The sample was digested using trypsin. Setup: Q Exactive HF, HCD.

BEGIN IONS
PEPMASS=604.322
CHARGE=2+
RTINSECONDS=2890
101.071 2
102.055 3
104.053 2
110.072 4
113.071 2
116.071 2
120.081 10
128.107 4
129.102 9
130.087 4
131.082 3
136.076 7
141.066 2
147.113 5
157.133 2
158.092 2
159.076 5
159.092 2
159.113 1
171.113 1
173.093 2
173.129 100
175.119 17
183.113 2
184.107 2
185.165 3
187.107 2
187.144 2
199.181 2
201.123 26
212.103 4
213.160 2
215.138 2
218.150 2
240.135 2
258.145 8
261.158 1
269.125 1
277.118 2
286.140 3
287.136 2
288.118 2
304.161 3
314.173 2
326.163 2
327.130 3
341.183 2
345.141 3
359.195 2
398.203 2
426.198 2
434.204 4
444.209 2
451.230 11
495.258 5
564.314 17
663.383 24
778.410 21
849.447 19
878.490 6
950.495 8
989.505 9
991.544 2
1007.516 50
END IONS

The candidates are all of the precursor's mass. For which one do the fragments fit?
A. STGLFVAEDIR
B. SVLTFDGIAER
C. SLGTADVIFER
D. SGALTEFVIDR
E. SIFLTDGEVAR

Option C. Matched b and y ions stand at 3 for A, 3 for B, 12 for C, 2 for D and 3 for E.

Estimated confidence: 99%
Ions assigned:
* 173.129 = a2
* 1007.516 = y9
* 201.123 = b2
* 663.383 = y5
* 778.410 = y6
* 849.447 = y7
* 564.314 = y4
* 175.119 = y1
* 451.230 = y3
* 120.081 = imm F
* 989.505 = y9-H2O
* 950.495 = y8
* 258.145 = b3
* 159.076 = int(GT)
* 495.258 = y9-H2O^2
* 434.204 = y3-NH3
* 304.161 = y2
* 131.082 = int(GT-CO)
* 185.165 = int(VI-CO)
* 286.140 = int(ADV)
* 345.141 = int(GTAD)
* 102.055 = imm E
* 341.183 = b4-H2O
* 141.066 = int(GT-H2O)
* 173.093 = int(TA)
* 287.136 = y2-NH3
* 158.092 = y1-NH3
* 277.118 = int(FE)
* 288.118 = int(TAD)
* 240.135 = b3-H2O
* 359.195 = b4
* 183.113 = b2-H2O
* 213.160 = int(VI)
* 261.158 = int(IF)
* 171.113 = int(LG)